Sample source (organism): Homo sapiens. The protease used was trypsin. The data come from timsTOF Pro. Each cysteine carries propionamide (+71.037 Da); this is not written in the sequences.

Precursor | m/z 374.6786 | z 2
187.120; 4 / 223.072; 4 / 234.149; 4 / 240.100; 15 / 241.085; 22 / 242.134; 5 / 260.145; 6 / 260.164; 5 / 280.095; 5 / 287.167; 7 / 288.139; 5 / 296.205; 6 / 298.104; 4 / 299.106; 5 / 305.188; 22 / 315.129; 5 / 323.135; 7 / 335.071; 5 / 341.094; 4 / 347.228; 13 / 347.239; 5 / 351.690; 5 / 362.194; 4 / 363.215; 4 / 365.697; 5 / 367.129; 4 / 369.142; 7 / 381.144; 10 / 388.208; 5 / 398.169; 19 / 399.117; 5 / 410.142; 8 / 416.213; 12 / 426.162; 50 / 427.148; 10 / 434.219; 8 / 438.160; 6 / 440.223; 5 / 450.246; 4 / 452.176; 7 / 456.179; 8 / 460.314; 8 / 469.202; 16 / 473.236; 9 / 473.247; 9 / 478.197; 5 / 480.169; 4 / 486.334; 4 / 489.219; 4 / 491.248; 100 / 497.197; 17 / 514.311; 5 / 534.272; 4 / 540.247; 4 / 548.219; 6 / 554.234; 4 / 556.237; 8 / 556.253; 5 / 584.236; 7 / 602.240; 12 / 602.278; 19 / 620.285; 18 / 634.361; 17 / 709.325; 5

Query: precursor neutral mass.
The value is 747.343 Da, the product of (m/z − 1.00728) and 2.

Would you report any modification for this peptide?
Negative.

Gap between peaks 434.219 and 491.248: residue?
The residue mass of glycine (G) is 57.021, which matches the gap of 57.029.

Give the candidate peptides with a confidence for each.
QEGEASK
Estimated probability: 99%

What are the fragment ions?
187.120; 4 [unassigned] / 223.072; 4 [unassigned] / 234.149; 4 [y2] / 240.100; 15 [b2-H2O] / 241.085; 22 [b2-NH3] / 242.134; 5 [unassigned] / 260.145; 6 [unassigned] / 260.164; 5 [unassigned] / 280.095; 5 [unassigned] / 287.167; 7 [y3-H2O] / 288.139; 5 [unassigned] / 296.205; 6 [unassigned] / 298.104; 4 [b3-NH3] / 299.106; 5 [unassigned] / 305.188; 22 [y3] / 315.129; 5 [b3] / 323.135; 7 [unassigned] / 335.071; 5 [unassigned] / 341.094; 4 [unassigned] / 347.228; 13 [unassigned] / 347.239; 5 [unassigned] / 351.690; 5 [unassigned] / 362.194; 4 [unassigned] / 363.215; 4 [unassigned] / 365.697; 5 [unassigned] / 367.129; 4 [unassigned] / 369.142; 7 [unassigned] / 381.144; 10 [unassigned] / 388.208; 5 [unassigned] / 398.169; 19 [unassigned] / 399.117; 5 [unassigned] / 410.142; 8 [unassigned] / 416.213; 12 [y4-H2O] / 426.162; 50 [b4-H2O] / 427.148; 10 [b4-NH3] / 434.219; 8 [y4] / 438.160; 6 [unassigned] / 440.223; 5 [unassigned] / 450.246; 4 [unassigned] / 452.176; 7 [unassigned] / 456.179; 8 [unassigned] / 460.314; 8 [unassigned] / 469.202; 16 [unassigned] / 473.236; 9 [y5-H2O] / 473.247; 9 [unassigned] / 478.197; 5 [unassigned] / 480.169; 4 [unassigned] / 486.334; 4 [unassigned] / 489.219; 4 [unassigned] / 491.248; 100 [y5] / 497.197; 17 [b5-H2O] / 514.311; 5 [unassigned] / 534.272; 4 [unassigned] / 540.247; 4 [unassigned] / 548.219; 6 [unassigned] / 554.234; 4 [unassigned] / 556.237; 8 [unassigned] / 556.253; 5 [unassigned] / 584.236; 7 [b6-H2O] / 602.240; 12 [b6] / 602.278; 19 [y6-H2O] / 620.285; 18 [y6] / 634.361; 17 [unassigned] / 709.325; 5 [unassigned]